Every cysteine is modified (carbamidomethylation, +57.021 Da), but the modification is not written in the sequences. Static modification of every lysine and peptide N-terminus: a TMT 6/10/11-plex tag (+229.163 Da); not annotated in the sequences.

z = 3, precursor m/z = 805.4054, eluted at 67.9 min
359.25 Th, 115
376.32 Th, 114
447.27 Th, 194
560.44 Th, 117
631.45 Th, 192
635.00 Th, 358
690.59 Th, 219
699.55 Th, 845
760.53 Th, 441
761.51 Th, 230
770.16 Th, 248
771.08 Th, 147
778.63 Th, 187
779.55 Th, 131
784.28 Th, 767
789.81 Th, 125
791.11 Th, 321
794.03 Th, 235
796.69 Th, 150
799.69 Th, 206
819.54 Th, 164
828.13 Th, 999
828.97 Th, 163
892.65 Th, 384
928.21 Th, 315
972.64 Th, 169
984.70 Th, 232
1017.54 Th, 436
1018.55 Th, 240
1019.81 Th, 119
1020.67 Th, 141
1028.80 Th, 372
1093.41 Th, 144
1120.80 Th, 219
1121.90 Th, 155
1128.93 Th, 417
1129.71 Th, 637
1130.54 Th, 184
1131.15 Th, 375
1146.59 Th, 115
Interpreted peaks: no assignments
Likeliest peptide: unknown
Precursor neutral mass: 2413.194 Da

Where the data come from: Species sampled: Homo sapiens. Sample conditions: fraction: 5. Digestion of the proteins employed trypsin. Which instrument and fragmentation? Orbitrap Fusion Lumos and CID. Fragments were measured at unit resolution, so match them within 0.5 m/z.